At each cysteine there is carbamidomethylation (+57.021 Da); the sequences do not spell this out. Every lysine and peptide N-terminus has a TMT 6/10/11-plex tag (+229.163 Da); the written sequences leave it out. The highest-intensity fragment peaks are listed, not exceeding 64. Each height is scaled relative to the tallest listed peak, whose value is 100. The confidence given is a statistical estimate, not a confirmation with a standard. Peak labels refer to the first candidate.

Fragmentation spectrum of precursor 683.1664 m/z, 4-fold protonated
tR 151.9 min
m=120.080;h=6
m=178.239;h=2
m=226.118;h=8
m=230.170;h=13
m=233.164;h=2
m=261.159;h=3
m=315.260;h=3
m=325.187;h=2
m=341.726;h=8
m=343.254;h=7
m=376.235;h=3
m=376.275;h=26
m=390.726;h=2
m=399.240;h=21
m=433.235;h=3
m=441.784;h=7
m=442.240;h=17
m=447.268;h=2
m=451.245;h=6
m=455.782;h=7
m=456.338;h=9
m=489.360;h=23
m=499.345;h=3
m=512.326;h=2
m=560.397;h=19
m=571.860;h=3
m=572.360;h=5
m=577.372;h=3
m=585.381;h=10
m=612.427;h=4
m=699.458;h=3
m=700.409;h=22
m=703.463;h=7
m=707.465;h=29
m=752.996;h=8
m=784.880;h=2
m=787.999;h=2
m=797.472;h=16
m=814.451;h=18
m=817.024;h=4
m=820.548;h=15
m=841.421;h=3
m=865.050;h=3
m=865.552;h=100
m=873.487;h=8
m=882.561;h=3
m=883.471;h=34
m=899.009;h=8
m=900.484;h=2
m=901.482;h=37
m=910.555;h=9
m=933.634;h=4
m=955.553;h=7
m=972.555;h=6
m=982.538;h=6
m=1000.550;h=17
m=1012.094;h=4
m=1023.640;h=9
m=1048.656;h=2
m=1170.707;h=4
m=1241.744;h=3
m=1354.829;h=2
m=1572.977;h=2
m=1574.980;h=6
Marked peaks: {"120.080": "immonium F", "226.118": "internal-PQ", "230.170": "intact tag", "233.164": "internal-IF-CO", "261.159": "internal-IF", "315.260": "a1", "325.187": "internal-VPQ", "343.254": "b1", "376.275": "y1", "456.338": "b2", "489.360": "y2", "560.397": "y3", "572.360": "internal-VKD", "577.372": "y11+++", "585.381": "b3", "699.458": "internal-KDII", "700.409": "b4", "703.463": "y8++", "707.465": "y4", "752.996": "y9++", "797.472": "internal-PQVKD", "814.451": "b5", "817.024": "y10++", "820.548": "y5", "865.552": "y11++", "873.487": "a6", "883.471": "b6-H2O", "899.009": "b12++", "901.482": "b6", "910.555": "prec+++", "933.634": "y6", "955.553": "b13++", "972.555": "a7", "982.538": "b7-H2O", "1000.550": "b7", "1012.094": "b14++", "1048.656": "y7"}
First choice: ILEDNSVPQVKDIIFAIK
Posterior probability: 99%
Alternative assignments: none
Monoisotopic mass: 2728.6347 Da
Explained intensity: 79%
Cleavages seen: 17 of 17
Protein match: Pyruvate dehydrogenase E1 component subunit beta (PDHB, A0ABI7YSZ8)
Species: Felis catus
Observed mass: 2728.636 Da
Order not fixed by the main ion series: none

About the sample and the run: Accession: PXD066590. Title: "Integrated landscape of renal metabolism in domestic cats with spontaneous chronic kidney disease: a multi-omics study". The sample material stems from Felis catus. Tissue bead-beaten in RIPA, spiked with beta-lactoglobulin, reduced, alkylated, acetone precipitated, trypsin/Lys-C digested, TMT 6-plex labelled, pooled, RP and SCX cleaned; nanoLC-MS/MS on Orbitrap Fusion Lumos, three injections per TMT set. Sample details: material: kidney medulla. Peptides were produced with trypsin as the protease. Acquisition instrument: Orbitrap Fusion Lumos.